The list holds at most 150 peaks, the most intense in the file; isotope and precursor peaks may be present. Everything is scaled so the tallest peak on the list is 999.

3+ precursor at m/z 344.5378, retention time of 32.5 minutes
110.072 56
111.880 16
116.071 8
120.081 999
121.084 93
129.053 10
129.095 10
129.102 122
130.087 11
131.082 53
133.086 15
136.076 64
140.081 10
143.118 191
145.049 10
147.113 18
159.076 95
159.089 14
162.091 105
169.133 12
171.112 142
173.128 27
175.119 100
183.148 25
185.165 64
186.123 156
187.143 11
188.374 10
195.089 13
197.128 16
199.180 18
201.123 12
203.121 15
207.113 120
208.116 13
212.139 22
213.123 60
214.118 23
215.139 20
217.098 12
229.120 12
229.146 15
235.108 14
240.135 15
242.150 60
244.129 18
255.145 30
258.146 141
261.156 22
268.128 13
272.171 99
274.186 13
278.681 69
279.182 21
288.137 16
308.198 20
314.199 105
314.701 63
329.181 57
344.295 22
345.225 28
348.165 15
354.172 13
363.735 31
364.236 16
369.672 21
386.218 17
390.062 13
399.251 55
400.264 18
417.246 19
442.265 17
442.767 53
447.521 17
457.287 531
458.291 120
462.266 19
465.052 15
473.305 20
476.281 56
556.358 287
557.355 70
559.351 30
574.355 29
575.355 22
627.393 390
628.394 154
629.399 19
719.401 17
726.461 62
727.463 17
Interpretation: FSAVAVGKPR
Conf.: confident
Other candidates: -
Monoisotopic mass: 1030.5924 Da | Precursor mass error: -0.8 ppm | Matched intensity: 76% | Source protein: Serine/threonine-protein phosphatase PGAM5, mitochondrial (PGAM5, Q96HS1) | Protein positions: 23-32 | Protein's organism: Homo sapiens | Order not shown by the fragments: none
Peak identities:
mz,ion
175.119,y1 +R
272.171,y2 +P
400.264,y3 +K
457.287,y4 +G
229.146,y4++
556.358,y5 +V
278.681,y5++
627.393,y6 +A
314.199,y6++
726.461,y7 +V
363.735,y7++
399.251,y8++ +A
442.767,y9++ +S
235.108,b2 +FS
255.145,y2-NH3
217.098,b2-H2O
288.137,b3-H2O
207.113,a2
131.082,int. SA-CO
143.118,int. AV-CO
159.076,int. SA
171.112,int. AV
186.123,int. GK
240.135,int. SAV-H2O
242.150,int. AVA
258.146,int. SAV
329.181,int. SAVA
120.081,immonium F
121.084,immonium F M+1
208.116,a2 M+1
279.182,y5++ M+1
314.701,y6++ M+1
364.236,y7++ M+1
458.291,y4 M+1
628.394,y6 M+1
629.399,y6 M+2
727.463,y7 M+1

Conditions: The sample comes from Homo sapiens. Fragmentation by HCD.